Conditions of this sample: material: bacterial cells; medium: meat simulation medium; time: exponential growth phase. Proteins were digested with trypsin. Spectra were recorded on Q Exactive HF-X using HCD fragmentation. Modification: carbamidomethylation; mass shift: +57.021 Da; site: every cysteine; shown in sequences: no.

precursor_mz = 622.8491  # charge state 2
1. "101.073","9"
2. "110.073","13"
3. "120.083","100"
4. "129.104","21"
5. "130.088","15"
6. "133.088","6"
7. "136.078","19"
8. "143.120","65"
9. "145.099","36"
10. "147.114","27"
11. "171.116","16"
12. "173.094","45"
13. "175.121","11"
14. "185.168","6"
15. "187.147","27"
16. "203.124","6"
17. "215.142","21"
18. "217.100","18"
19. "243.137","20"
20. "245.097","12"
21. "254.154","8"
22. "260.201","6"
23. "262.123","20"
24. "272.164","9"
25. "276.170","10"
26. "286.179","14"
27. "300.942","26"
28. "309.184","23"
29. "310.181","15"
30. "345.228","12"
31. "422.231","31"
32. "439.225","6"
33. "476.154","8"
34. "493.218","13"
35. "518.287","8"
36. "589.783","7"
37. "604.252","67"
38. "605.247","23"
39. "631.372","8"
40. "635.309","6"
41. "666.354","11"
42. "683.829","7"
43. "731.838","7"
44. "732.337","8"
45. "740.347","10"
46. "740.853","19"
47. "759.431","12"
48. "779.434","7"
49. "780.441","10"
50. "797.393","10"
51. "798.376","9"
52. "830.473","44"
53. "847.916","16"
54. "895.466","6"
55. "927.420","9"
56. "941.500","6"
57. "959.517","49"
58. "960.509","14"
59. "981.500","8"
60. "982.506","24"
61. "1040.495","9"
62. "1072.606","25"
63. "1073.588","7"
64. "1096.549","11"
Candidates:
- TAIEAQLEEIK	high, 99%
Mods: none | Calculated mass: 1243.6660 Da | Precursor mass error: +14.2 ppm | Backbone bonds with an ion: 8 of 10
Ions assigned:
1. "101.073","9" [imm Q]
2. "110.073","13" [unknown]
3. "120.083","100" [unknown]
4. "129.104","21" [y_1-H2O]
5. "130.088","15" [y_1-NH3]
6. "133.088","6" [unknown]
7. "136.078","19" [unknown]
8. "143.120","65" [unknown]
9. "145.099","36" [a_2]
10. "147.114","27" [y_1]
11. "171.116","16" [unknown]
12. "173.094","45" [b_2]
13. "175.121","11" [unknown]
14. "185.168","6" [unknown]
15. "187.147","27" [unknown]
16. "203.124","6" [unknown]
17. "215.142","21" [unknown]
18. "217.100","18" [unknown]
19. "243.137","20" [unknown]
20. "245.097","12" [unknown]
21. "254.154","8" [unknown]
22. "260.201","6" [y_2]
23. "262.123","20" [unknown]
24. "272.164","9" [unknown]
25. "276.170","10" [unknown]
26. "286.179","14" [b_3]
27. "300.942","26" [unknown]
28. "309.184","23" [unknown]
29. "310.181","15" [unknown]
30. "345.228","12" [unknown]
31. "422.231","31" [unknown]
32. "439.225","6" [unknown]
33. "476.154","8" [unknown]
34. "493.218","13" [unknown]
35. "518.287","8" [y_4]
36. "589.783","7" [unknown]
37. "604.252","67" [unknown]
38. "605.247","23" [unknown]
39. "631.372","8" [y_5]
40. "635.309","6" [unknown]
41. "666.354","11" [unknown]
42. "683.829","7" [unknown]
43. "731.838","7" [unknown]
44. "732.337","8" [unknown]
45. "740.347","10" [unknown]
46. "740.853","19" [unknown]
47. "759.431","12" [y_6]
48. "779.434","7" [unknown]
49. "780.441","10" [unknown]
50. "797.393","10" [unknown]
51. "798.376","9" [unknown]
52. "830.473","44" [y_7]
53. "847.916","16" [unknown]
54. "895.466","6" [unknown]
55. "927.420","9" [unknown]
56. "941.500","6" [y_8-H2O]
57. "959.517","49" [y_8]
58. "960.509","14" [unknown]
59. "981.500","8" [unknown]
60. "982.506","24" [unknown]
61. "1040.495","9" [unknown]
62. "1072.606","25" [y_9]
63. "1073.588","7" [unknown]
64. "1096.549","11" [unknown]
Probable second peptide in the scan: GITINTSHIEYETETR (3+, m/z 621.98): b_2 171.116, y_1 175.121, b_3 272.164, y_2 276.170, y_5 635.309, y_6 798.376, y_7 927.420